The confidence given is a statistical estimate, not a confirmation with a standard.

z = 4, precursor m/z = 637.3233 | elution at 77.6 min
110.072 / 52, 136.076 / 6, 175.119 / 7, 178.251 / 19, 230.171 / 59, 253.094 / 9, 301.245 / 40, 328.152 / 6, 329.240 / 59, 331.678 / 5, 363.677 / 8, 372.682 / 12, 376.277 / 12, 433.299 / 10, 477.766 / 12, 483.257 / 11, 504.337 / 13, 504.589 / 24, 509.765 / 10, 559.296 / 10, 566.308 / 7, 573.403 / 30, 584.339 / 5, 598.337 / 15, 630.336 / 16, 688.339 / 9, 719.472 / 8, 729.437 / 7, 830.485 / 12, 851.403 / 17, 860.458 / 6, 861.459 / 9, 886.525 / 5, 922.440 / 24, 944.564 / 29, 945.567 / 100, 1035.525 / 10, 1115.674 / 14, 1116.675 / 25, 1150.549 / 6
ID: [+229.1629]-RDQLM[+15.9949]ELQHDIAYEQQQR
Conf.: confident
Molecular formula: C104[13C]4H173N32[15N]O36S
Intensity explained: 35%
Cleavages seen: 10 of 17
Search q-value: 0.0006
Protein: Ribosomal protein uS12 methylthiotransferase RimO (rimO, Q24W37)
Residues: 362-379
Precursor neutral mass: 2545.264 Da
Peak annotations: 110.072 imm. H, 136.076 imm. Y, 175.119 y1, 230.171 intact tag, 504.589 b10+++, 509.765 b6++, 559.296 y4, 566.308 b7++, 630.336 b8++, 688.339 y5, 851.403 y6, 922.440 y7, 1035.525 y8, 1150.549 y9

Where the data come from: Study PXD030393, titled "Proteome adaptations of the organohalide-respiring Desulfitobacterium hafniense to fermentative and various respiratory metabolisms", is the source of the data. Organism of origin: Desulfitobacterium hafniense DCB-2. Sample conditions: strain: DCB-2; material: cells; extract: OFF-Gel peptide fraction; fraction: 03. Proteins were proteolysed with trypsin. Run on Orbitrap Fusion Lumos, fragmented with HCD.